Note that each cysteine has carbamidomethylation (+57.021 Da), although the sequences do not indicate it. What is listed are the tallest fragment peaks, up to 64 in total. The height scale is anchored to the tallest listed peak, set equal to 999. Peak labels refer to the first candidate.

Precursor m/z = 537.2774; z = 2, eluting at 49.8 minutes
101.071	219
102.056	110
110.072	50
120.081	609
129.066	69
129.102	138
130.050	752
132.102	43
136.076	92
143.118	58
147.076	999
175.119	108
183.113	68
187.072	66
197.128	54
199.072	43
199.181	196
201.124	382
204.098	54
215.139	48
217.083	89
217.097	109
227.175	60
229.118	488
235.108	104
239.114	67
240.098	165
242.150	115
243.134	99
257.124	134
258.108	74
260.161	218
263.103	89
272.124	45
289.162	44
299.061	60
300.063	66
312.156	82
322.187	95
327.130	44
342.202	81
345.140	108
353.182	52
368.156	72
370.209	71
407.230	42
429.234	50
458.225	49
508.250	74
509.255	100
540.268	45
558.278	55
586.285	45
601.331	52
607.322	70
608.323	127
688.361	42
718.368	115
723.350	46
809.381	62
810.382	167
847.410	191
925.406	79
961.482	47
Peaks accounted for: y1 +Q at 147.076 | y2 +L at 260.161 | b2 +VE at 229.118 | b3 +L at 342.202 | b4 +S at 429.234 | b5 +E at 558.278 | y1-H2O at 129.066 | y1-NH3 at 130.050 | y2-H2O at 242.150 | y2-NH3 at 243.134 | y3-H2O at 370.209 | b5-H2O at 540.268 | a2 at 201.124 | internal SEQ-H2O at 327.130 | internal SEQ at 345.140 | internal LSEQ at 458.225 | Q immonium at 101.071 | E immonium at 102.056
Suggested sequence: VELSEQQLQ
Confidence: 0.99
Other possibilities: none close
Modified residues: none | Elemental formula: C45H76N12O18 | Share of listed intensity explained: 48% | Stretches of unproven order: V1-E2

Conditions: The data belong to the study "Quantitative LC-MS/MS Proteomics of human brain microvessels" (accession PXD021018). Sample source (organism): Homo sapiens. Label-free quantitative proteomics of microvessels isolated from human brain samples to measure drug-metabolizing enzymes, transporters and other proteins for use in physiologically based pharmacokinetic models. The samples are individual donor brains. The sample: material: brain microvessels; extract: tryptic peptides (FASP). The proteins underwent trypsin digestion. Acquisition: HCD on Q Exactive HF.